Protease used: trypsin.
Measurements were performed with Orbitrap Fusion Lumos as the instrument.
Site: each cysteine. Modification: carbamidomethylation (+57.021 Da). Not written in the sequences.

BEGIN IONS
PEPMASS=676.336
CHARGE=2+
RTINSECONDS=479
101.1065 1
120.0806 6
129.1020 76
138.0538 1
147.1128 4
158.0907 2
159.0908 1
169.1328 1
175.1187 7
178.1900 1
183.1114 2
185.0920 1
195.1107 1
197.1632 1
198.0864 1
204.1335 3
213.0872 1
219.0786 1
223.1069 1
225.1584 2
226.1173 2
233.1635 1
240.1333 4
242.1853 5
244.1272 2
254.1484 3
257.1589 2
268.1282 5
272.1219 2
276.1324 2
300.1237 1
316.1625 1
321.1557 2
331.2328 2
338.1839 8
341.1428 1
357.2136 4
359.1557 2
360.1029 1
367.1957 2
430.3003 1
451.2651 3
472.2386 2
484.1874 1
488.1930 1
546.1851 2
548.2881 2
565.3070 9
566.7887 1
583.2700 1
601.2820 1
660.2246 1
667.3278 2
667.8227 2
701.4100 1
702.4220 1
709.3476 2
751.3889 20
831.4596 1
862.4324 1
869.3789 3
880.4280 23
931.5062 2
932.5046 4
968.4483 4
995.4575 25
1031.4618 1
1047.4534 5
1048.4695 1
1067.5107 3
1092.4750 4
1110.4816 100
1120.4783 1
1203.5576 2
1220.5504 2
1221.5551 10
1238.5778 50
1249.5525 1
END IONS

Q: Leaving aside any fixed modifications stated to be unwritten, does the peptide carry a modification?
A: The answer is no.

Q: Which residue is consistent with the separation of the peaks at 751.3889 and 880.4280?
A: The interval measures 129.0391 and matches glutamate (E), residue mass 129.0426.

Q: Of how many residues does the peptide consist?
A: 10 amino acid residues.

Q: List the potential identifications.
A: IKDDEWNIYR (0.99)

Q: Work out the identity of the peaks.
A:
imm. K 101.11
y1-NH3 158.09
imm. W 159.09
y1 175.12
b2-NH3 225.16
b2 242.19
int KD 244.13
y2-NH3 321.16
y2 338.18
b3 357.21
int KDD 359.16
int DDE 360.10
y3 451.27
b4 472.24
int DDEW 546.19
y4-NH3 548.29
y4 565.31
b5-H2O 583.27
b5 601.28
precursor-H2O 2+ 667.33
precursor-NH3 2+ 667.82
y5 751.39
y6 880.43
y7 995.46
y8-H2O 1092.48
y8 1110.48
y9-NH3 1221.56
y9 1238.58

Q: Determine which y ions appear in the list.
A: y1, y2, y3, y4, y5, y6, y7, y8 and y9.

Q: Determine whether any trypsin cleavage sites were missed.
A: After K2; 1 in total.